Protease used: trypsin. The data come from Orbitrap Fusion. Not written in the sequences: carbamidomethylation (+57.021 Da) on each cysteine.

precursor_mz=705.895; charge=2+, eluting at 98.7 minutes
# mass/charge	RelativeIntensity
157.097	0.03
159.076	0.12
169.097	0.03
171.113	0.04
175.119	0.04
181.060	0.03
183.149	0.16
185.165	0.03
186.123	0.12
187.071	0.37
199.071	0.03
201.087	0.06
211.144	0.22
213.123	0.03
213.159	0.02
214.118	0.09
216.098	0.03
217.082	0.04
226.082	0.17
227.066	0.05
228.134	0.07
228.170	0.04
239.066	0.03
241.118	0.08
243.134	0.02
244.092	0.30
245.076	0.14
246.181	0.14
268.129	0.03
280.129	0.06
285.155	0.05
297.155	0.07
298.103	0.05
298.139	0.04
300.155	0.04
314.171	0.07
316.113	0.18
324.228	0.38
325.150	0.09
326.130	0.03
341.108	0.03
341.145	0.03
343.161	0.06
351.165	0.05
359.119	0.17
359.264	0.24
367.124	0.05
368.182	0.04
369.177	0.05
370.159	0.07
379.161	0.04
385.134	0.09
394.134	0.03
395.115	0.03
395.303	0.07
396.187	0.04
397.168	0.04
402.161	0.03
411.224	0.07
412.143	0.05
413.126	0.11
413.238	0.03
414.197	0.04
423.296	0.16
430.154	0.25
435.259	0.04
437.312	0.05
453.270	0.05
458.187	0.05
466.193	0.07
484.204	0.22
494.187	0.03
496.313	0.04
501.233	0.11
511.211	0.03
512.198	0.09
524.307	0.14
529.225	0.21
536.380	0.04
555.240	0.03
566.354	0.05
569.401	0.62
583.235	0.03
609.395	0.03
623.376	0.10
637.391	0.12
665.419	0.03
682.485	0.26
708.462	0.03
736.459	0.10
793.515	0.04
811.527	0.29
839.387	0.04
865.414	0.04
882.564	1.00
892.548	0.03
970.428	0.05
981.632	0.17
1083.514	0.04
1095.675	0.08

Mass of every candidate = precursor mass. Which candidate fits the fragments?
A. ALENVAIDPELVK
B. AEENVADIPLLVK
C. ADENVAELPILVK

C fits best.

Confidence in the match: confident, 99%
Ions assigned:
882.564 y8
569.401 y5
324.228 int LPI
187.071 b2
244.092 int EN
811.527 y7
682.485 y6
430.154 b4
359.264 y3
211.144 int LP
529.225 b5
316.113 b3
226.082 int EN-18
981.632 y9
359.119 int DEN
423.296 int PILV
183.149 int LP-28
245.076 int DE
246.181 y2
186.123 int NV-28
159.076 a2
501.233 a5
413.126 b4-17
214.118 int NV
512.198 b5-17
325.150 int ENV-18
1095.675 y10
411.224 int AELP
314.171 int AEL
343.161 int ENV
201.087 int AE
458.187 int DENV
298.103 b3-18
437.312 int LPIL
453.270 int ELPI
412.143 b4-18
285.155 int NVA
227.066 int DE-18
171.113 int VA
300.155 int VAE
793.515 y7-18
217.082 int DE-28
228.170 y2-18
414.197 int ENVA
341.108 int DEN-18
185.165 int LV-28
402.161 a4
511.211 b5-18
216.098 int EN-28
413.238 int VAEL
583.235 b6-17
243.134 int EL
213.159 int LV